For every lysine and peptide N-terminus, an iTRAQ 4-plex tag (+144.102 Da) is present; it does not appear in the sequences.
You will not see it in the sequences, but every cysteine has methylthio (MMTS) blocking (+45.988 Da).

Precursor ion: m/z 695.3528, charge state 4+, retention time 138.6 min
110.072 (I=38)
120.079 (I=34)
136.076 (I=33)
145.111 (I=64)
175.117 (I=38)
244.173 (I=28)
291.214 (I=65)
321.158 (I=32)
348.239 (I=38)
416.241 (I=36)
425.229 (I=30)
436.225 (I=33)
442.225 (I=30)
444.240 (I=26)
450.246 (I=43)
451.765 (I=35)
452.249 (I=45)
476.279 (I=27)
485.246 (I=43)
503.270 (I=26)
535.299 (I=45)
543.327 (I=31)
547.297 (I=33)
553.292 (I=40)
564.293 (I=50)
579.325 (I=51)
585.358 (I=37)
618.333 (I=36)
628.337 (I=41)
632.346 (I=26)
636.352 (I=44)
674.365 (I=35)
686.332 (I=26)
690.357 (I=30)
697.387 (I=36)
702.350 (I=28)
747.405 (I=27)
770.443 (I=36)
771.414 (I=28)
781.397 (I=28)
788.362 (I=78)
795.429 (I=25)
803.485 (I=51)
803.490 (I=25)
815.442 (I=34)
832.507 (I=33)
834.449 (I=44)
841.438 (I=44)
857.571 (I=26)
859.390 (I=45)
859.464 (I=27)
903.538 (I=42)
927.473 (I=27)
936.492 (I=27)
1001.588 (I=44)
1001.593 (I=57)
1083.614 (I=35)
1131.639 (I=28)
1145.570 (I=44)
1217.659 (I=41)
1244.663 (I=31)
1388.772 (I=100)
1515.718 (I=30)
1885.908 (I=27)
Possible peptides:
#1 AGYQPGKDIWLGMDVASSEFYR (very likely, 90%)
PTMs: only the fixed ones
Molecular formula: C121[13C]6H188N30[15N]2O36S
Calculated mass: 2777.3727 Da
Mass error: +3.4 ppm
Backbone bonds with an ion: 6 of 21
Source protein: Enolase (eno, B5EPM7)
Protein's organism: Acidithiobacillus ferrooxidans
Ions assigned: 120.079 is Imm-F; 136.076 is Imm-Y; 175.117 is y1; 321.158 is y2-NH3; 436.225 is b3; 485.246 is y3; 553.292 is b8++; 564.293 is b4; 859.390 is y7

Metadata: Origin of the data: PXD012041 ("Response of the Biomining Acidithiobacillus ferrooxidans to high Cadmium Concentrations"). Source species: Acidithiobacillus ferrooxidans ATCC 53993. Experimental condition: strain: ATCC 53993; material: cells; itraq mix: control (114), adapted to 100 mM CdSO4 (115), 60 min shock in 75 mM CdSO4 (116). Proteolytic enzyme: trypsin. MS instrument: TripleTOF 5600.